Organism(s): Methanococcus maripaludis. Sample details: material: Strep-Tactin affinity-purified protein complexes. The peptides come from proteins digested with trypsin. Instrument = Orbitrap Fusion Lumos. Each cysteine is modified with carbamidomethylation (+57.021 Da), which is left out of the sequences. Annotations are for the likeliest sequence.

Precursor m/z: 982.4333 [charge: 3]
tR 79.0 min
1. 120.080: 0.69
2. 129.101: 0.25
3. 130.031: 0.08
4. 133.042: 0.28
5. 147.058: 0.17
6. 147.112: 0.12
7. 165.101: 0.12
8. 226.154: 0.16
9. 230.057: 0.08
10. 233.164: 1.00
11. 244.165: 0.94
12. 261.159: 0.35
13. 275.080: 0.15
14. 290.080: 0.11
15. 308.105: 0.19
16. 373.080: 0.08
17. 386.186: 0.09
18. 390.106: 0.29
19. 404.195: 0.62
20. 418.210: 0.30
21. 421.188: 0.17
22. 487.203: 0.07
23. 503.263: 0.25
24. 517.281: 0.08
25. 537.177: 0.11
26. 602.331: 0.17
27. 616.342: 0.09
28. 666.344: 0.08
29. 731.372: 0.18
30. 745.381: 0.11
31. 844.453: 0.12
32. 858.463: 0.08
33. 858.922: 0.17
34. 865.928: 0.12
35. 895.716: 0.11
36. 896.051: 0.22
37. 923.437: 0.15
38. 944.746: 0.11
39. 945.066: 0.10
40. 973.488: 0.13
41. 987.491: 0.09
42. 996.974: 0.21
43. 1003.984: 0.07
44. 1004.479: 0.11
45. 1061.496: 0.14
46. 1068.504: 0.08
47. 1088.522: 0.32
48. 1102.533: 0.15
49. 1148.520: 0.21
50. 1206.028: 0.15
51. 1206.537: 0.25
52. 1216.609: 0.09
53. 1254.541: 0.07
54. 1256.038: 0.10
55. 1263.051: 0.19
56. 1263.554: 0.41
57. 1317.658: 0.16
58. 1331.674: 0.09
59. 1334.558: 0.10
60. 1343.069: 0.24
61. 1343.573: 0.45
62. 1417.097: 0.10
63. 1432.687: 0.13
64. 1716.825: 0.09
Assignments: immonium F (120.080); y1-H2O (129.101); immonium C(cam) (133.042); y1 (147.112); y2-H2O (226.154); a2 (233.164); y2 (244.165); b2 (261.159); CN internal (275.080); FC internal (308.105); CND internal (390.106); y3 (404.195); b3 (421.188); DELE internal (487.203); y4 (503.263); FCND internal (537.177); y5 (602.331); y6 (731.372); y7 (844.453); y15++ (858.922); y22+++ (895.716); y22+++ iso1 (896.051); y16++ (923.437); y8 (973.488); y17++ (996.974); y18++ (1068.504); y9 (1088.522); y19++ (1148.520); y20++ (1206.028); y20++ iso1 (1206.537); y10 (1216.609); y21-NH3++ (1254.541); y21++ (1263.051); y21++ iso1 (1263.554); y11 (1317.658); y22-NH3++ (1334.558); y22++ (1343.069); y22++ iso1 (1343.573); y12 (1432.687); y15 (1716.825)
Leading candidate: IFCNDCE[Methyl]FEGNLDTKDELEVVCPK [fair, 70%]; or IFCNDCEFE[Methyl]GNLDTKDELEVVCPK [speculative, 15%]
The doubt is over which residue is modified.
Neutral mass: 2944.278 Da